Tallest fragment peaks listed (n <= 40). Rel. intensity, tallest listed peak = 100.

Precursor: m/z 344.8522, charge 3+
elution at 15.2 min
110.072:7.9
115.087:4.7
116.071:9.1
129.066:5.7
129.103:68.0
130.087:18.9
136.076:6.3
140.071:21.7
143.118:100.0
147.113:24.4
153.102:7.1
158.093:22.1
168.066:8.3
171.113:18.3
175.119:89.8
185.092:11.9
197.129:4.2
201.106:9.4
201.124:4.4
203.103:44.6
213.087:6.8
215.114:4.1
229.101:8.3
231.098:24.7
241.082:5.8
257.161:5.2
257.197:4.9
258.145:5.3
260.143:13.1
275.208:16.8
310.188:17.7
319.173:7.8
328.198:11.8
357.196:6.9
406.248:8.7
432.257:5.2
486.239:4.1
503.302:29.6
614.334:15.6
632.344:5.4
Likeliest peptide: GITEEPMKK (prob. 0.99)
Modified residues: none
Theoretical neutral mass: 1031.5321 Da
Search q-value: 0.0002
Observed mass: 1031.535 Da
Order not shown by the fragments: G1-I2, T3-E4
Matched peaks:
- 129.103: y1-H2O
- 130.087: y1-NH3
- 143.118: a2
- 147.113: y1
- 153.102: b2-H2O
- 171.113: b2
- 257.197: y2-H2O
- 275.208: y2
- 357.196: int(PMK)
- 406.248: y3
- 486.239: int(EPMK)
- 503.302: y4
- 614.334: y5-H2O
- 632.344: y5

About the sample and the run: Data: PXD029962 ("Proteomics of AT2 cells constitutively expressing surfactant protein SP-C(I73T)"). Sampled organism(s): Mus musculus. The sample: strain: C57BL/6J; material: isolated lung alveolar type 2 cells; genotype: Sftpc I73T knock-in (I73T/CreERT). Digestion was done with trypsin. Peptides were fragmented with HCD and the spectra were recorded on Q Exactive HF.